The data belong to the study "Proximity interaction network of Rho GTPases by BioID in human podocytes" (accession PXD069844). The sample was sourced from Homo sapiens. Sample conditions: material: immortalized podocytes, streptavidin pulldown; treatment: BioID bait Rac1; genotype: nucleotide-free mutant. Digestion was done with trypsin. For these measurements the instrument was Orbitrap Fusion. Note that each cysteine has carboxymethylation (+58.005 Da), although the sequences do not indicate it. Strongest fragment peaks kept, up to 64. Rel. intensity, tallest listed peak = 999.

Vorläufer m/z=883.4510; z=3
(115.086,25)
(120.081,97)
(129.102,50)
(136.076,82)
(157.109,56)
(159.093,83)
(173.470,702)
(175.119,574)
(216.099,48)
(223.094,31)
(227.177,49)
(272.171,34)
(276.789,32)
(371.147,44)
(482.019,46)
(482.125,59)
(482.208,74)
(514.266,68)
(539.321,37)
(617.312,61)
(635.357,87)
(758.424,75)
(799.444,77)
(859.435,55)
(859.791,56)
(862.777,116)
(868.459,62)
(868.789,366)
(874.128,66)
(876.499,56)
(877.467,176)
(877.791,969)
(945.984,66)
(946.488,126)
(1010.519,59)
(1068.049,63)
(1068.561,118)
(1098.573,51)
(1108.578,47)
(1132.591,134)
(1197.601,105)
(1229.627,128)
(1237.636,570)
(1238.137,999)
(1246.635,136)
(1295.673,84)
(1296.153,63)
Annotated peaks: none
Assignment: no reliable match
Neutral mass: 2647.331 Da